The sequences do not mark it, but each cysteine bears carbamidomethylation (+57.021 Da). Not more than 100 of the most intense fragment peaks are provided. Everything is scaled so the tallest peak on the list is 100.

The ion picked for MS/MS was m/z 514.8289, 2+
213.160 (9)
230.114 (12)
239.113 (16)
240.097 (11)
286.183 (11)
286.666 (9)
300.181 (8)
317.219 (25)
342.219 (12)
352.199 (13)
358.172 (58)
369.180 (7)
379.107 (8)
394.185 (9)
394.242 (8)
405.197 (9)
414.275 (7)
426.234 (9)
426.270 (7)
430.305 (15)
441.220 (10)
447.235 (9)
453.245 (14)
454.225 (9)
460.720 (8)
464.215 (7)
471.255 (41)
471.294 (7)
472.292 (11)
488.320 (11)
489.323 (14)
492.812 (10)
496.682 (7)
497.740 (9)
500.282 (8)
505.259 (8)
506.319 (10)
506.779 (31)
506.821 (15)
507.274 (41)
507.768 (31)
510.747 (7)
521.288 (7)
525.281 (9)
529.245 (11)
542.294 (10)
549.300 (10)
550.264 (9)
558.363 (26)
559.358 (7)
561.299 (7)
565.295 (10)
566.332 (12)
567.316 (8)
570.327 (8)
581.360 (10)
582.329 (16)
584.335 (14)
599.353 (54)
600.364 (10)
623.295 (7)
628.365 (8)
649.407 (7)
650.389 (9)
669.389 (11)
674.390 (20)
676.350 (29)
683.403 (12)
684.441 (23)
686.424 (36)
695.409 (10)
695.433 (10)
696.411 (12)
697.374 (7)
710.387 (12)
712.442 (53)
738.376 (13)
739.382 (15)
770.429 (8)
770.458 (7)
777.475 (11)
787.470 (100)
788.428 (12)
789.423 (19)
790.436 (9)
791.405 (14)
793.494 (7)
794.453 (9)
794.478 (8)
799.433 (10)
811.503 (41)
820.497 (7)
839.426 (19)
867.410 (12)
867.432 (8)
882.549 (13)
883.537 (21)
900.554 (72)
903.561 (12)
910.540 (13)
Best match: KLTQQIVAK, near certain, 99%
PTMs: none | Chemical formula: C46H85N13O13 | Calculated mass: 1027.6390 Da | Precursor mass error: +4.1 ppm | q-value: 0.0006 | Neutral mass: 1027.643 Da | Order not shown by the fragments: none
Ion assignments:
- y7, 787.470
- y8, 900.554
- int. TQQ, 358.172
- b5, 599.353
- b6, 712.442
- int. LTQQ, 471.255
- b7, 811.503
- y6, 686.424
- y5, 558.363
- y3, 317.219
- a6, 684.441
- y8-NH3, 883.537
- b5-NH3, 582.329
- y4, 430.305
- b8, 882.549
- y6-NH3, 669.389
- b6-NH3, 695.409
- parent-NH3 2+, 506.319
- b5 2+, 300.181
- y7 2+, 394.242
- b7-NH3, 794.478
- b7-H2O, 793.494
- b4, 471.294

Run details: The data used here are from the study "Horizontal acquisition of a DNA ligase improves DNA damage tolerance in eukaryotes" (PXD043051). The sample was obtained from Adineta vaga. Experimental condition: material: whole animal soluble protein extract. The protein sample was treated with trypsin for digestion. Acquired on timsTOF Pro.